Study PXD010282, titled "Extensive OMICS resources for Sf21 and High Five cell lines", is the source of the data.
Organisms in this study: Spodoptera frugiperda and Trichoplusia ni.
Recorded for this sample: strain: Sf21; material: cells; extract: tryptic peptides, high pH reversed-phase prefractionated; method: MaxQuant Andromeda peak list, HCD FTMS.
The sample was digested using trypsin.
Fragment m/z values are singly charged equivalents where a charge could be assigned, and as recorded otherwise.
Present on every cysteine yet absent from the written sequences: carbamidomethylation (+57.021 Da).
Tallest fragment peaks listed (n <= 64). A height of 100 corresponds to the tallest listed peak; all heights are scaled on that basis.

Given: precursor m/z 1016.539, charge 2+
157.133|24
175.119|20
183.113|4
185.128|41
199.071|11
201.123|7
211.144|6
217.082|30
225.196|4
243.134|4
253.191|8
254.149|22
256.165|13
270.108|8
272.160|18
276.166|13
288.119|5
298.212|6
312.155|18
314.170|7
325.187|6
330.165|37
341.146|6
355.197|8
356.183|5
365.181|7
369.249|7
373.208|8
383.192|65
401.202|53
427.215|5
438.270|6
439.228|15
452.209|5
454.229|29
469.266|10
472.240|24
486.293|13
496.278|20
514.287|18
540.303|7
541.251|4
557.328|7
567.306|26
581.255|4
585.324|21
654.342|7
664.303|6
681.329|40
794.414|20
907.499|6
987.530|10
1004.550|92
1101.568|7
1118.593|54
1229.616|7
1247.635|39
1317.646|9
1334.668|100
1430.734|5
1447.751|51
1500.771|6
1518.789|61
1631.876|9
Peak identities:
a2	157.133
y1	175.119
int. LS-H2O	183.113
b2	185.128
int. SE-H2O	199.071
int. LS	201.123
int. PL	211.144
int. SE	217.082
int. EI	243.134
b3-H2O	254.149
b3	272.160
y2	276.166
int. IAL	298.212
int. LSE-H2O	312.155
int. EIA	314.170
int. NPL	325.187
int. LSE	330.165
int. ENP	341.146
a4	373.208
b4-H2O	383.192
b4	401.202
int. NPLL	438.270
y3	439.228
int. ENPL	454.229
a5	486.293
b5-H2O	496.278
b5	514.287
a6	557.328
b6	585.324
y5-NH3	664.303
y5	681.329
y6	794.414
y7	907.499
y8-NH3	987.530
y8	1004.550
y9-NH3	1101.568
y9	1118.593
y10-H2O	1229.616
y10	1247.635
y11-NH3	1317.646
y11	1334.668
y12-NH3	1430.734
y12	1447.751
y13-H2O	1500.771
y13	1518.789
y14	1631.876
Peptide matches:
#1 ALSEIALSENPLLNQYTR (prob. 99%)
Elemental formula: C89H146N24O30 | Order not shown by the fragments: A1-L2, N14-Q15